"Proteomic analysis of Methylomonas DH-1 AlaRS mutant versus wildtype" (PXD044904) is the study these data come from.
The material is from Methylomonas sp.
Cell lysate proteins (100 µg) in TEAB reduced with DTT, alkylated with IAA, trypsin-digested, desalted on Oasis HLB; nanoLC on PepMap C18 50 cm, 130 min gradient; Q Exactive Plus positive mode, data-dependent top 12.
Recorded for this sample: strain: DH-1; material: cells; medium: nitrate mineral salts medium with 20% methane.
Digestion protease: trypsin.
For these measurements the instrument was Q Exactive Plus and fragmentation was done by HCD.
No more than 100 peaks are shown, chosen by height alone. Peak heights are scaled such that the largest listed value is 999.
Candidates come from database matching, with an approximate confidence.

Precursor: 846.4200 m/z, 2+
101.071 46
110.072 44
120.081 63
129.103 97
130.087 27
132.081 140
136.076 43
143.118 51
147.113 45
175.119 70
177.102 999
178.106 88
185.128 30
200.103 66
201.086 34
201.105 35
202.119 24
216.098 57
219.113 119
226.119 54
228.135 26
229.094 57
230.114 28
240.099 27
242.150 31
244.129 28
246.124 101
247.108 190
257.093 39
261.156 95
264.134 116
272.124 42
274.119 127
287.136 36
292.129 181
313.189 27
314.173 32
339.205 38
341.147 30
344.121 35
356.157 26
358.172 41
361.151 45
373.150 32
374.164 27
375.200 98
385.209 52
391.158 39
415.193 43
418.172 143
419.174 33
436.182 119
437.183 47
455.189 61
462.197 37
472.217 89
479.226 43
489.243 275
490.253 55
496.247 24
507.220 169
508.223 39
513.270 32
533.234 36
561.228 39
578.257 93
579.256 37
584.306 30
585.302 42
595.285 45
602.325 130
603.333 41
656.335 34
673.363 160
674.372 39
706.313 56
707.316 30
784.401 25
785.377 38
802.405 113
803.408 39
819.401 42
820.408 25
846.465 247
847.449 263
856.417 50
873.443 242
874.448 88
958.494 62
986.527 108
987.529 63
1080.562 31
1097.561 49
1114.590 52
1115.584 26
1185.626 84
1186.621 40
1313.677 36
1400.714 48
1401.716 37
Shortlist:
  (+57.02)-FSSGAAQIAEAINNNK	leaning, 70%
Observed mass: 1690.825 Da
Matched peaks:
177.102	a1
489.243	y4
873.443	y8
292.129	b2
507.220	b5
673.363	y6
418.172	b4-H2O
602.325	y5
274.119	b2-H2O
436.182	b4
264.134	a2
802.405	y7
986.527	y9
375.200	y3
129.103	y1-H2O
261.156	y2
578.257	b6
472.217	y4-NH3
874.448	y8 isotope
178.106	a1 isotope
1185.626	y11
200.103	int AQ
120.081	immonium F
987.529	y9 isotope
229.094	int NN
216.098	int SGA
706.313	b7
1114.590	y10
385.209	int IAEA
856.417	y8-NH3
1097.561	y10-NH3
1400.714	y14
437.183	b4 isotope
101.071	immonium Q
361.151	b3-H2O
147.113	y1
479.226	a5
272.124	int AEA
585.302	y5-NH3
819.401	b8
358.172	y3-NH3
603.333	y5 isotope
1186.621	y11 isotope
674.372	y6 isotope
508.223	b5 isotope
803.408	y7 isotope
785.377	y7-NH3
1401.716	y14 isotope
579.256	b6 isotope
287.136	int SGAA
1313.677	y13
656.335	y6-NH3
201.086	int AE
419.174	b4-H2O isotope
314.173	int IAE
242.150	int QI
584.306	y11-H2O^2+
707.316	b7 isotope
185.128	int IA
244.129	y2-NH3
313.189	int AQI
130.087	y1-NH3
1115.584	y10 isotope
228.135	int IN
820.408	b8 isotope
784.401	y7-H2O